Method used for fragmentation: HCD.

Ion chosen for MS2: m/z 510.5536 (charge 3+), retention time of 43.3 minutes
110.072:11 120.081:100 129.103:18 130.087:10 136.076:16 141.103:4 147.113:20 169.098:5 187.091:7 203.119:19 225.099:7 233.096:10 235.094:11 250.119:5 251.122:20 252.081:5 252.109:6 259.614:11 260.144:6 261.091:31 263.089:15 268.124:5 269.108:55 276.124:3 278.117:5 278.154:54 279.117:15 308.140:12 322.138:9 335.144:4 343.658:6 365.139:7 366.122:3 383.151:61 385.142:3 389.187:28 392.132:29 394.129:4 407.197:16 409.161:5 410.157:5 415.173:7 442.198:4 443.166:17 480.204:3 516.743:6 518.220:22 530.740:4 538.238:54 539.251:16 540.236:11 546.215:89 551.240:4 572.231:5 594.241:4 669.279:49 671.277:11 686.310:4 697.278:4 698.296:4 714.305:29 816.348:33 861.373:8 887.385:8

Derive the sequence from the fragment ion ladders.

Taking the precursor at m/z 510.5536 with its charge of 3+, we get a neutral mass of 1528.639 Da.

The y-ion series, read from the C-terminus, with a start of 19.018 (water plus a proton):
y1 147.113: +128.095 = K
y2 278.154: +131.041 = M
y3 407.197: +129.043 = E
y4 538.238: +131.041 = M
y5 669.279: +131.041 = M
y6 816.348: +147.069 = F
y7 887.385: +71.037 = A
Step from the final y ion to the whole peptide (MH+): 642.26 = unidentified residues

b series (read from the N-terminus; start 1.007, a proton):
b2 269.108: +268.101 = a gap that fits H + M (order open)
b3 383.151: +114.043 = N
b4 546.215: +163.064 = Y
b6 714.305: +168.090 = a gap that fits A + P (order open)
b7 861.373: +147.068 = F

Given the precursor mass, the b ion at 546.215 and the y ion at 887.385 break bonds that are 97.05 apart: P

These steps get as far as [gap 268.101]NYPAFMMEMK, leaving the gaps open.

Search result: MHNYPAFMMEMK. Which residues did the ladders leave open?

- MH: calculated 268.099, observed 268.101
Total: 1528.634 Da calculated, 1528.639 Da from the precursor.

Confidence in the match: 99%
Marked peaks:
ion	m/z
y1+	147.113
y2+	278.154
y3+	407.197
y4+	538.238
y5+	669.279
y5++	335.144
y6+	816.348
y7+	887.385
b2+	269.108
b3+	383.151
b4+	546.215
b5++	322.138
b6+	714.305
b7+	861.373
y1-H2O+	129.103
y1-NH3+	130.087
y2-H2O+	260.144
y3-H2O+	389.187
b3-H2O+	365.139
b3-NH3+	366.122
b6-NH3+	697.278
a4+	518.220
a6+	686.310
internal PA-CO	141.103
internal PA	169.098
internal ME-CO	233.096
internal MM-CO	235.094
internal NY-CO	250.119
internal FM-CO	251.122
internal HN	252.109
internal ME	261.091
internal MM	263.089
internal NY	278.117
internal FM	279.117
internal MME	392.132
internal FMM	410.157
internal HNY	415.173
immonium H	110.072
immonium F	120.081
immonium Y	136.076